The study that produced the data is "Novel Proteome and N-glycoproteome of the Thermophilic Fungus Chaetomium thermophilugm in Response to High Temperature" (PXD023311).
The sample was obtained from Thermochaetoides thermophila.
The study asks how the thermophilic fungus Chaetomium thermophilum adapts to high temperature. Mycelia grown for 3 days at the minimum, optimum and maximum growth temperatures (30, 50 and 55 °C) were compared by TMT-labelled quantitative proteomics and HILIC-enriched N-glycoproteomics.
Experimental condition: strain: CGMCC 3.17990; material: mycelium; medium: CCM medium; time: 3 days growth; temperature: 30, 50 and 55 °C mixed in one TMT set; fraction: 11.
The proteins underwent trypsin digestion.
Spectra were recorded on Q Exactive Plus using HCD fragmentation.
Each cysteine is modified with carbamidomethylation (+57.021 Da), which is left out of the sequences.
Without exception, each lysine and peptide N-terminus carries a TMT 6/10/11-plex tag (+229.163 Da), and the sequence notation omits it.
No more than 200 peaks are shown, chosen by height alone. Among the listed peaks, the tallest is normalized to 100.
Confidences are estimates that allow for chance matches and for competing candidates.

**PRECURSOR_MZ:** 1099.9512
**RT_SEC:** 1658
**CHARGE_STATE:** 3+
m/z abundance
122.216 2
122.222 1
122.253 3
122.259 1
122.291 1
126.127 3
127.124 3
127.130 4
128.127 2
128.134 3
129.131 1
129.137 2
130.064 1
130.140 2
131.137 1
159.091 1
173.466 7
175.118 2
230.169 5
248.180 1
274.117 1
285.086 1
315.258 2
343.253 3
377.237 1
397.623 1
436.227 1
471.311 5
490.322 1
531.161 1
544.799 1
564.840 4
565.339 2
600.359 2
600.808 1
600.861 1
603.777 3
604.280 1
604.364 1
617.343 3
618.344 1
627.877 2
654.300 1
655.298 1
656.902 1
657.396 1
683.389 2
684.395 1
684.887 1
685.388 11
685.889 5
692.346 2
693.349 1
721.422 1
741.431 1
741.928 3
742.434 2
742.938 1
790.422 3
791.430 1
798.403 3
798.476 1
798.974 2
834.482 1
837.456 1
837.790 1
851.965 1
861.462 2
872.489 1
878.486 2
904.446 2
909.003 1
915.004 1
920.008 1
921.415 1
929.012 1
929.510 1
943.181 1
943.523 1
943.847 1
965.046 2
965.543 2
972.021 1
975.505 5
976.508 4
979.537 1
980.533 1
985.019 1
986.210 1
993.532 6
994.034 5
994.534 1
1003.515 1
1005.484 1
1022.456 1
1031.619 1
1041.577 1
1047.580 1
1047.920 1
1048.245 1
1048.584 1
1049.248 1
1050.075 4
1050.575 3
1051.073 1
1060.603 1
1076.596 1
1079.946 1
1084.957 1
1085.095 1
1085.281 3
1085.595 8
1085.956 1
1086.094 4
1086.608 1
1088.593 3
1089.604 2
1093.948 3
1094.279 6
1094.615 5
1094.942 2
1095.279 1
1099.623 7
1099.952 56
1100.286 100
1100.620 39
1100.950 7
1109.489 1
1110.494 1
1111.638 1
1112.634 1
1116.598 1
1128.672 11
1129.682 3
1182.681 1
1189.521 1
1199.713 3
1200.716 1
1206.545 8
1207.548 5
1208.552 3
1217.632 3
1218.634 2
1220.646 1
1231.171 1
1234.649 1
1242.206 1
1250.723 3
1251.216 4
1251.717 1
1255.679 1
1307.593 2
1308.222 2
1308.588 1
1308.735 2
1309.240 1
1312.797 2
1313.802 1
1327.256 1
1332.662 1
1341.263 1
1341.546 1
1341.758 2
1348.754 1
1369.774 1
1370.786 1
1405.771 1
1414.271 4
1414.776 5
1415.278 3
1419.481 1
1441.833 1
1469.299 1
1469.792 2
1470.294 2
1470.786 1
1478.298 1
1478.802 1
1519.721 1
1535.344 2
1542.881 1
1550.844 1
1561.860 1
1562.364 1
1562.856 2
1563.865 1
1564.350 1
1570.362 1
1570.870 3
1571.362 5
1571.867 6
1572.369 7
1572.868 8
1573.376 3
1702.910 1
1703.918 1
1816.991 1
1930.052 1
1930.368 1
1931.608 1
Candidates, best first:
#1 IQPDDKVDILCTELAPGKPITMR	confident
Mods: only the fixed ones
Precursor error: -3.9 ppm
Explained intensity: 69%
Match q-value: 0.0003
Order not fixed by the main ion series: P3-D4, K6-V7, G17-K18, P19-M22
Interpreted peaks: 126.13 = reporter ion; 127.12 = reporter ion; 127.13 = reporter ion; 128.13 = reporter ion; 128.13 = reporter ion; 129.13 = reporter ion; 129.14 = reporter ion; 130.14 = reporter ion; 131.14 = reporter ion; 175.12 = y1; 230.17 = intact tag; 315.26 = a1; 343.25 = b1; 471.31 = b2; 564.84 = y8++; 565.34 = y8++ M+1; 600.36 = y9++; 600.86 = y9++ M+1; 617.34 = y5; 618.34 = y5 M+1; 627.88 = b7++; 656.90 = y10++; 683.39 = b4; 684.40 = b4 M+1; 685.39 = b8++; 685.89 = b8++ M+1; 721.42 = y11++; 741.93 = b9++; 742.43 = b9++ M+1; 742.94 = b9++ M+2; 798.48 = b10++; 798.97 = b10++ M+1; 851.97 = y13++; 878.49 = b11++; 920.01 = b12-H2O++; 929.01 = b12++; 929.51 = b12++ M+1; 943.18 = y21+++; 943.52 = y21+++ M+1; 965.05 = y15++; 965.54 = y15++ M+1; 985.02 = b13-NH3++; 993.53 = b13++; 994.03 = b13++ M+1; 994.53 = b13++ M+2; 1031.62 = y7; 1050.08 = b14++; 1050.58 = b14++ M+1; 1051.07 = b14++ M+2; 1076.60 = b15-H2O++; 1085.60 = b15++; 1086.09 = b15++ M+1; 1093.95 = precursor-H2O+++; 1094.28 = precursor-H2O+++ M+1; 1094.62 = precursor-H2O+++ M+2; 1094.94 = precursor-H2O+++ M+3; 1099.95 = precursor+++; 1100.29 = precursor+++ M+1; 1100.62 = precursor+++ M+2; 1100.95 = precursor+++ M+3; 1111.64 = y8-NH3; 1112.63 = y8-NH3 M+1; 1128.67 = y8; 1129.68 = y8 M+1; 1182.68 = y9-NH3; 1199.71 = y9; 1200.72 = y9 M+1; 1242.21 = y18-NH3++; 1250.72 = y18++; 1251.22 = y18++ M+1; 1251.72 = y18++ M+2; 1308.22 = y19++; 1312.80 = y10; 1313.80 = y10 M+1; 1341.26 = b18++; 1341.76 = b18++ M+1; 1369.77 = b8; 1370.79 = b8 M+1; 1405.77 = y21-NH3++; 1414.27 = y21++; 1414.78 = y21++ M+1; 1415.28 = y21++ M+2; 1441.83 = y11; 1469.30 = y22-H2O++; 1469.79 = y22-NH3++; 1470.29 = y22-NH3++ M+1; 1470.79 = y22-NH3++ M+2; 1478.30 = y22++; 1478.80 = y22++ M+1; 1542.88 = y12; 1702.91 = y13; 1703.92 = y13 M+1